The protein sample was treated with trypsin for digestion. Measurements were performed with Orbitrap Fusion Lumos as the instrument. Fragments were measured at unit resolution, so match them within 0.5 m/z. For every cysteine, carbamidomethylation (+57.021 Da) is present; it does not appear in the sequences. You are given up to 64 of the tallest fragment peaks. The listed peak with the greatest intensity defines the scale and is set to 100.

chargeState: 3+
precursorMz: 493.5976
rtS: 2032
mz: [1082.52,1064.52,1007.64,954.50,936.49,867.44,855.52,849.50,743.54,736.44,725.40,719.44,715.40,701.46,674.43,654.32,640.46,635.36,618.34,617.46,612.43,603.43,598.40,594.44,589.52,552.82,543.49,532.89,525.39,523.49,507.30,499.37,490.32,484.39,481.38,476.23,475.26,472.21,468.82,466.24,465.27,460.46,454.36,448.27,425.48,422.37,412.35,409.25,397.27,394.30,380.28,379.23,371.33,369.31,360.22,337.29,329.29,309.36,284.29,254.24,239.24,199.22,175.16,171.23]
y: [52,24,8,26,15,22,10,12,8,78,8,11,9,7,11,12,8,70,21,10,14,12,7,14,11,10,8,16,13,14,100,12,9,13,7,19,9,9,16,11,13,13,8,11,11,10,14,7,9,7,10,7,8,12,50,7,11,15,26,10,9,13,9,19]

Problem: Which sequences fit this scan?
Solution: {"VAIIGASMTQFGQR": "high"}

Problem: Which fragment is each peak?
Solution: b2 = 171.23, y1 = 175.16, b3 = 284.29, y3 = 360.22, b4-H2O = 379.23, b4 = 397.27, b5 = 454.36, y4-NH3 = 490.32, y4 = 507.30, b6 = 525.39, b7-H2O = 594.44, y11^2 = 598.40, b7 = 612.43, y5-NH3 = 618.34, y5 = 635.36, y6-NH3 = 719.44, b8-H2O = 725.40, y6 = 736.44, b8 = 743.54, y7 = 867.44, y8-H2O = 936.49, y8 = 954.50, y10 = 1082.52

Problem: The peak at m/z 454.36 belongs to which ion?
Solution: m/z 454.36 is identified as b5, representing the first 5 residues (VAIIG), charge 1+.

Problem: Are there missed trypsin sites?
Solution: None were missed.

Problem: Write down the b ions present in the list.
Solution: b2, b3, b4, b5, b6, b7 and b8.

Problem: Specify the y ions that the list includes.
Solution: y1, y3, y4, y5, y6, y7, y8, y10 and y11.